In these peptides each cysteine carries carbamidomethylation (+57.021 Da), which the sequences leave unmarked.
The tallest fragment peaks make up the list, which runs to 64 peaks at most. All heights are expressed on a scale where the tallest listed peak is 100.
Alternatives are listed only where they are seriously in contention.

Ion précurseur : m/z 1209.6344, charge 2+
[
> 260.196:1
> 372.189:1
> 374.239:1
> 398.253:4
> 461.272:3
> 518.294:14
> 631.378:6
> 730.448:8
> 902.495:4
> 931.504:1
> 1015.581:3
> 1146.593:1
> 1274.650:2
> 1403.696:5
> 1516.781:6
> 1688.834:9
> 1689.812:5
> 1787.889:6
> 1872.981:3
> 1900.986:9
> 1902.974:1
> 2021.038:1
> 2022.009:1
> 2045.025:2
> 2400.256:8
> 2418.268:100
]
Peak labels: y2 +IK at 260.196, y3 +N at 374.239, y4 +S at 461.272, y5 +G at 518.294, y6 +L at 631.378, y7 +V at 730.448, y9 +GD at 902.495, y10 +L at 1015.581, y19 at 2021.038, b4 at 398.253, b9 at 931.504, b11 +TN at 1146.593, b12 +Q at 1274.650, b13 +E at 1403.696, b14 +L at 1516.781, b16 +GD at 1688.834, b17 +V at 1787.889, b18 +L at 1900.986, b20 +GS at 2045.025, a18 at 1872.981, prec at 2418.268, LGSN internal at 372.189
Proposed peptides:
1. GALRPYTATTNQELGDVLGSNIK, probability 99%
Modified residues: none
Calculated mass: 2417.2551 Da
Precursor mass error: -0.3 ppm
Matched intensity: 93%
Bonds covered: 12 of 22
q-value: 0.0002
Taxon: Nitrososphaera viennensis
Observed mass: 2417.254 Da
Residues whose order the peaks leave open: G1-R4, P5-T9, T10-N11, G15-D16, I22-K23

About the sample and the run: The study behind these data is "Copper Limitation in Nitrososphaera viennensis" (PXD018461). The sample analysed here came from Nitrososphaera viennensis EN76. Conditions of this sample: strain: EN76; material: cells; treatment: copper limitation (TETA chelator); time: 13 days; extract: TRIzol protein extract. The protease used was trypsin. Measured on Q Exactive Plus. Note that fragments of known charge are reported as if singly charged.